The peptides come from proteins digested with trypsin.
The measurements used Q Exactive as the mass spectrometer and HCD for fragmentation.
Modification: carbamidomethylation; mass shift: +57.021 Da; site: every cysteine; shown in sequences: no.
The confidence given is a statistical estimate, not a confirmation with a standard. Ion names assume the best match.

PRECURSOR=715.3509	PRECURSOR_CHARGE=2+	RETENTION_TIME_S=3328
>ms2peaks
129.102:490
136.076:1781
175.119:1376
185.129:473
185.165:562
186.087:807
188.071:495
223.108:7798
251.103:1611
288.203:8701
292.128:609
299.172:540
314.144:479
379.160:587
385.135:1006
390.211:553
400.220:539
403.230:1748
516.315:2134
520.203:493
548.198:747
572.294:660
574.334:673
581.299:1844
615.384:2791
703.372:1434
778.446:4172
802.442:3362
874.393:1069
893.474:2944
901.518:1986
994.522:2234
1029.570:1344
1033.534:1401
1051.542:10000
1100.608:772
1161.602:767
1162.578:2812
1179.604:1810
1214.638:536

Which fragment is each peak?
imm Y at 136.08, y1 at 175.12, int(QG) at 186.09, a2 at 223.11, b2 at 251.10, y2 at 288.20, int(YQ) at 292.13, b3 at 379.16, y3 at 403.23, y4 at 516.32, b5-17 at 520.20, y10-18^2 at 581.30, y5 at 615.38, y6 at 778.45, y7 at 893.47, y8 at 994.52, y9-18 at 1033.53, y9 at 1051.54, y10-18 at 1161.60, y10-17 at 1162.58, y10 at 1179.60

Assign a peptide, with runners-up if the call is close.
SYQGTDYVIDLR, 0.99

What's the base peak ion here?
That's y9 at m/z 1051.542, in other words the last 9 residues (GTDYVIDLR), charge 1+.

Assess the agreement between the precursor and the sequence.
m/z (calc) = 715.3515; error = -0.9 ppm.